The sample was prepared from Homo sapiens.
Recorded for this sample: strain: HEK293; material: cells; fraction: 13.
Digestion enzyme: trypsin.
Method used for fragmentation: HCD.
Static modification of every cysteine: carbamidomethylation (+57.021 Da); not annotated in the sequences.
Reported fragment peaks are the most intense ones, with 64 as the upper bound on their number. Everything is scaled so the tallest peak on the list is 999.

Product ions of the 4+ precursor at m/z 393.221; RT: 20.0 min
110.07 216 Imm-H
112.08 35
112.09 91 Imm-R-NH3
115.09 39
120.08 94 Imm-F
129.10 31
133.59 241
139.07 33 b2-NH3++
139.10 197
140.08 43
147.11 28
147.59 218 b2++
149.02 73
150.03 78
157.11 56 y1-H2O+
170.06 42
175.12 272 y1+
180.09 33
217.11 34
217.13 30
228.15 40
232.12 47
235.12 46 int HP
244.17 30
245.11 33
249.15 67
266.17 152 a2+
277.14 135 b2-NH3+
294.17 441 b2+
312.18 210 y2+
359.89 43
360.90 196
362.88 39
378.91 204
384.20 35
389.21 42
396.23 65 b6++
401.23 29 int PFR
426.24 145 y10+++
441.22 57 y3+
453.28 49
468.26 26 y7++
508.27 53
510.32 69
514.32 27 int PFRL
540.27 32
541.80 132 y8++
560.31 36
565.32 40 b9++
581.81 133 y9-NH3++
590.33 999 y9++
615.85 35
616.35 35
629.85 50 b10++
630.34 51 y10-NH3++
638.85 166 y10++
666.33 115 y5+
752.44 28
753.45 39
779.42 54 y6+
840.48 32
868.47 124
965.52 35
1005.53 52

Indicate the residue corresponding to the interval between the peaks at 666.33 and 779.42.
Spacing 113.09 -> leucine or isoleucine (L/I), residue mass 113.08.

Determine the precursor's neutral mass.
(m/z − 1.00728) × 4 = 1568.855 Da.

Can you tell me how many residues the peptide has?
12 amino acid residues.

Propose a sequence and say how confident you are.
#1 RHPPFRLPQEHR, 0.99

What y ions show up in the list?
y1, y2, y3, y5, y6, y7, y8, y9 and y10.